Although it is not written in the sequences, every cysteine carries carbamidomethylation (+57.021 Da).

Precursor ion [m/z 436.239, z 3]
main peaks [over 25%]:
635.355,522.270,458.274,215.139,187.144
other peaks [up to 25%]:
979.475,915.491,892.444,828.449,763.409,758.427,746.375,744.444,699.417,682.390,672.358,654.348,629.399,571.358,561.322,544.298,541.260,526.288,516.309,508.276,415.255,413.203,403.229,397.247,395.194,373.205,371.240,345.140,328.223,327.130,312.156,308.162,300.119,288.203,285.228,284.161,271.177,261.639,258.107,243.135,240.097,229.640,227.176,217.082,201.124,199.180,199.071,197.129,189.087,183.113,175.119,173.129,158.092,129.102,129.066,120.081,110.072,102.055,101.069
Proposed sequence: TLISEQISM[+15.9949]IR (99%)
Mods: oxidation on M9 | Chemical formula: C55H99N15O19S | Theoretical neutral mass: 1305.6962 Da | Bond coverage: 8 of 10 | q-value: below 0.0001 | Protein: Actin-like ATPase domain-containing protein (SMACR_05288, A0A8S8ZKZ6) | Protein positions: 408-418 | Species: Sordaria macrospora | Neutral mass: 1305.695 Da
Peaks accounted for:
y1+ 175.119
y2+ 288.203
y4+ 522.270
y4++ 261.639
y5+ 635.355
y6+ 763.409
b2+ 215.139
b3+ 328.223
b4+ 415.255
b5+ 544.298
b6+ 672.358
y1-NH3+ 158.092
y2-NH3+ 271.177
y3-CH4SO+ 371.240
y4-CH4SO+ 458.274
y4-CH4SO++ 229.640
y5-CH4SO+ 571.358
y6-CH4SO+ 699.417
y6-H2O++ 373.205
y8-CH4SO+ 915.491
b2-H2O+ 197.129
b4-H2O+ 397.247
b5-H2O+ 526.288
b6-H2O+ 654.348
a2+ 187.144
internal IS-CO 173.129
internal IS-H2O 183.113
internal SE-CO 189.087
internal SE-H2O 199.071
internal LI-CO 199.180
internal IS 201.124
internal SE 217.082
internal LI 227.176
internal EQ-H2O 240.097
internal EQ 258.107
internal SEQ-H2O 327.130
internal SEQ 345.140
immonium Q 101.069
immonium E 102.055

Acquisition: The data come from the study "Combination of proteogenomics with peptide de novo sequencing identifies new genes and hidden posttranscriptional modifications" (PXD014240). Organism of origin: Sordaria macrospora. Experimental condition: strain: R19027 (wild type); genotype: wild type; genome: PRJNA391581; material: mycelium; time: 7 days; medium: BMM liquid medium; method: trypsin digestion, pH 8. The digestion used trypsin.